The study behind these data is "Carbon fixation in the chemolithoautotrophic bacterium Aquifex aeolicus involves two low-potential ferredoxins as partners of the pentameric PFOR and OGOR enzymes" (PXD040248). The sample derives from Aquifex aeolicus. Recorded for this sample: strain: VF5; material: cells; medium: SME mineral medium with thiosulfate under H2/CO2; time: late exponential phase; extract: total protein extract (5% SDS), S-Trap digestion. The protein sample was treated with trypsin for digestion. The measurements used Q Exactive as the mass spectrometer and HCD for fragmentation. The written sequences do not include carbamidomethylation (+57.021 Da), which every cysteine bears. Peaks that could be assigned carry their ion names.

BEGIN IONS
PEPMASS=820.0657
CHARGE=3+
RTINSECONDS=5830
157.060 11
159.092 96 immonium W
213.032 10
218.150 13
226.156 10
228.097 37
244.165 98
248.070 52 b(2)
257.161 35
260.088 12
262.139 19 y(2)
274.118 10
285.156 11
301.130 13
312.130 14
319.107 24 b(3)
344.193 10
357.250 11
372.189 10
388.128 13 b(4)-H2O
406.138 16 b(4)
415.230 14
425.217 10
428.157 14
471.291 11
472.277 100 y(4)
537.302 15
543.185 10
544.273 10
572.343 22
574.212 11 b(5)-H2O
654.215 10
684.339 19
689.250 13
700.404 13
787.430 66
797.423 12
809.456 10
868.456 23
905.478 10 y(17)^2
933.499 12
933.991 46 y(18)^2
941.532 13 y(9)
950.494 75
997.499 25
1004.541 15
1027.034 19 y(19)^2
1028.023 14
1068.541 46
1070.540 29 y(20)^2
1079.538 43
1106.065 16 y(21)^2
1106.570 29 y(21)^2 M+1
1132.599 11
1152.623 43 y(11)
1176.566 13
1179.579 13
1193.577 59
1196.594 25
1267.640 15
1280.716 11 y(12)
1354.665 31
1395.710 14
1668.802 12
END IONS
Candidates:
1) SCASWGCVQAAKPNPTTAVPIDK - 0.90
Elemental formula: C105H168N30O34S2; Mass error: -1.1 ppm; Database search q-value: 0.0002; Source protein: Hydrogenase small subunit (mbhS1, O66894); Protein positions: 156-178; Organism: Aquifex aeolicus; Observed mass: 2457.175 Da; Specificity: one end was not made by the enzyme